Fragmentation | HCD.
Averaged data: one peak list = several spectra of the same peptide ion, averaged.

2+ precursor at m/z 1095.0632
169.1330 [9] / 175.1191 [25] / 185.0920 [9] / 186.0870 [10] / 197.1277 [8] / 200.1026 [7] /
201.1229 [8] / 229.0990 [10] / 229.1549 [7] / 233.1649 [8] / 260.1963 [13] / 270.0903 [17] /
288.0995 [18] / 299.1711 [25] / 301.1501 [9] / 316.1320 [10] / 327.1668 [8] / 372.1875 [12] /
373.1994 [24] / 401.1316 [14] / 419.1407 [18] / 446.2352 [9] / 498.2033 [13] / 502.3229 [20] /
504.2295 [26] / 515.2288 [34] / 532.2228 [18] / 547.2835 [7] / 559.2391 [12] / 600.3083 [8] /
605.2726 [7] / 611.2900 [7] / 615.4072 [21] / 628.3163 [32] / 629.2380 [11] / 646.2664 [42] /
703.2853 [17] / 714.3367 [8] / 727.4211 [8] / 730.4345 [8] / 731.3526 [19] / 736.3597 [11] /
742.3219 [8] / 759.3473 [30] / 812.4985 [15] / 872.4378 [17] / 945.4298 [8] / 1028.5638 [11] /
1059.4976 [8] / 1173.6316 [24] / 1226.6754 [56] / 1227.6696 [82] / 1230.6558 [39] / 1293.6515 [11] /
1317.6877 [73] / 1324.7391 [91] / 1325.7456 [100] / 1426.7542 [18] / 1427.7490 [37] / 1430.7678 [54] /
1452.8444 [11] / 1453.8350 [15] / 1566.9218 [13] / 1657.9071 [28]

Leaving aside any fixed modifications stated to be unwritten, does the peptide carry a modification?
No.

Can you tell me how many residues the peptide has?
Length: 21 residues.

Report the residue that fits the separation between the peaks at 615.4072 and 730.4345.
It works out to 115.0273, which fits aspartate (D) (residue mass 115.0269).

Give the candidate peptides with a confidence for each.
MPSCINIISGPSSTADIELIK
Conf.: 99%
Not ruled out: none close

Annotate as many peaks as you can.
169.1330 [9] none / 175.1191 [25] none / 185.0920 [9] none / 186.0870 [10] none / 197.1277 [8] none / 200.1026 [7] none /
201.1229 [8] none / 229.0990 [10] b(2) / 229.1549 [7] none / 233.1649 [8] none / 260.1963 [13] y(2) / 270.0903 [17] int(PSC-18) /
288.0995 [18] int(PSC) / 299.1711 [25] none / 301.1501 [9] none / 316.1320 [10] b(3) / 327.1668 [8] none / 372.1875 [12] none /
373.1994 [24] none / 401.1316 [14] b(4)-18 / 419.1407 [18] b(4) / 446.2352 [9] none / 498.2033 [13] none / 502.3229 [20] y(4) /
504.2295 [26] a(5) / 515.2288 [34] int(PSCIN) / 532.2228 [18] b(5) / 547.2835 [7] none / 559.2391 [12] int(PSSTAD) / 600.3083 [8] none /
605.2726 [7] none / 611.2900 [7] none / 615.4072 [21] y(5) / 628.3163 [32] int(PSCINI) / 629.2380 [11] b(6)-17 / 646.2664 [42] b(6) /
703.2853 [17] none / 714.3367 [8] none / 727.4211 [8] none / 730.4345 [8] y(6) / 731.3526 [19] a(7) / 736.3597 [11] none /
742.3219 [8] b(7)-17 / 759.3473 [30] b(7) / 812.4985 [15] none / 872.4378 [17] b(8) / 945.4298 [8] none / 1028.5638 [11] none /
1059.4976 [8] none / 1173.6316 [24] y(11) / 1226.6754 [56] none / 1227.6696 [82] none / 1230.6558 [39] y(12) / 1293.6515 [11] none /
1317.6877 [73] y(13) / 1324.7391 [91] none / 1325.7456 [100] none / 1426.7542 [18] none / 1427.7490 [37] none / 1430.7678 [54] y(14) /
1452.8444 [11] none / 1453.8350 [15] none / 1566.9218 [13] none / 1657.9071 [28] y(16)

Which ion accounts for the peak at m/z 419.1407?
The peak at m/z 419.1407 is assigned to b(4), which represents the first 4 residues (MPSC), charge 1+.

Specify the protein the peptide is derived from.
Uncharacterized protein YkgG (ykgG, P77433), residues 193 to 213.